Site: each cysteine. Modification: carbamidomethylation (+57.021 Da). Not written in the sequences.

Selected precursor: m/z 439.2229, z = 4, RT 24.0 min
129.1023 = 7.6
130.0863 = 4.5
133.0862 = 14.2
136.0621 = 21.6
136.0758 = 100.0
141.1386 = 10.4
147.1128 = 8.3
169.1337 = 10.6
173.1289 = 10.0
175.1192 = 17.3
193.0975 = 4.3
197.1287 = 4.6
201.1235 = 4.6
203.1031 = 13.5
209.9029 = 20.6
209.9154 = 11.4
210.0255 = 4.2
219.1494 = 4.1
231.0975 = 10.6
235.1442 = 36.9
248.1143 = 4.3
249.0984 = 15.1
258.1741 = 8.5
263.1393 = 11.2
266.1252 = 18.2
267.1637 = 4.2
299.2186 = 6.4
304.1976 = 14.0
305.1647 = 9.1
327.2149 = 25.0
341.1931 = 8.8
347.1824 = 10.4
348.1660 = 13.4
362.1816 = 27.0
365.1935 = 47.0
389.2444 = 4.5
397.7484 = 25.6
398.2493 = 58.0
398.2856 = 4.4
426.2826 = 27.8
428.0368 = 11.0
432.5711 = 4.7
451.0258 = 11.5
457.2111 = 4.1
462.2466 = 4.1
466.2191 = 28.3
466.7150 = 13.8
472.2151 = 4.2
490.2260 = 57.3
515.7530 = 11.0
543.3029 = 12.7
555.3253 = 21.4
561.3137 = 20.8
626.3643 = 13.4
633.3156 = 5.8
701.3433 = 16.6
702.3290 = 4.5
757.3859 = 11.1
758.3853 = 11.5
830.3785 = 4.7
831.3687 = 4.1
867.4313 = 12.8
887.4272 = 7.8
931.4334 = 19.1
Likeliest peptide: QHVPVYVTENM(+15.99)VGHK
Estimated confidence: very strong, 99%
Calculated mass: 1752.8617 Da
Precursor error: +0.4 ppm
Cleavages seen: 10 of 14
From protein: Small ribosomal subunit protein uS19 (rpsS, Q0K623)
Protein positions: 56-70
Precursor neutral mass: 1752.862 Da
Order taken from the database: Q1-H2, N10-V12, G13-H14
Marked peaks: y1-H2O = 129.1023 | y1-NH3 = 130.0863 | imm(Y) = 136.0758 | y1 = 147.1128 | b2-H2O = 248.1143 | b2-NH3 = 249.0984 | b2 = 266.1252 | y3 = 341.1931 | b3-H2O = 347.1824 | b3-NH3 = 348.1660 | b3 = 365.1935 | y8-H2O 2+ = 457.2111 | b4 = 462.2466 | y8 2+ = 466.2191 | y9 2+ = 515.7530 | b5-H2O = 543.3029 | b5 = 561.3137 | y6 = 701.3433 | y7 = 830.3785 | y8-CH4SO = 867.4313 | y8 = 931.4334

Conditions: Species of origin: Cupriavidus necator H16. Conditions of this sample: strain: H16 (DSM 428); genome: GCA_000009285.2; material: whole cells; setting: chemostat steady state; medium: minimal medium, ammonium limitation (fructose carbon source); dilution rate: 0.25 per hour. Protease for the digest: trypsin. Fragment spectra were generated by HCD and measured on Q Exactive HF.